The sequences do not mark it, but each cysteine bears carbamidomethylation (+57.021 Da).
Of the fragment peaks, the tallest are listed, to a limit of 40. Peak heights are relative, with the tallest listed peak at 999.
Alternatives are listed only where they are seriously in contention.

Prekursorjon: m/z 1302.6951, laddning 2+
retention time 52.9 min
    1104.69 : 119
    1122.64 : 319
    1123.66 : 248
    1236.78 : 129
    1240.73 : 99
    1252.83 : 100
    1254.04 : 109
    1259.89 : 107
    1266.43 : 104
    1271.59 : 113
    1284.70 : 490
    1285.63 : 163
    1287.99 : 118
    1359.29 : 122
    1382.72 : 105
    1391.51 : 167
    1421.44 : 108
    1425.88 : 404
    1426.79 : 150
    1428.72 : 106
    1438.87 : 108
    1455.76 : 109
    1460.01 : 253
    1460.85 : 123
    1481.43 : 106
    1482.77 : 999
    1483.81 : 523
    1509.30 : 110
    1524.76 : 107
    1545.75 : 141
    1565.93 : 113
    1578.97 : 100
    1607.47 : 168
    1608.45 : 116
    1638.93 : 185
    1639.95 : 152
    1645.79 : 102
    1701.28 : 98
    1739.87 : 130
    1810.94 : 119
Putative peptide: GAVVEAPVAATGVPVYGGPAAVPHGYVV [0.60]
Annotated peaks: y(15) 1482.77, y(15)+i 1483.81, b(13) 1122.64, y(17) 1638.93, y(17)+i 1639.95, y(18) 1739.87, b(13)-H2O 1104.69, y(19) 1810.94

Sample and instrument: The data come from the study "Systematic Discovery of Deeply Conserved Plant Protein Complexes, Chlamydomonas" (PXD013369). Source organism: Chlamydomonas reinhardtii. Experimental condition: run type: fraction series; material: whole cells; fraction: 50. Peptides were generated by digestion with trypsin. Method used for fragmentation: CID. Fragments were measured at unit resolution, so match them within 0.5 m/z.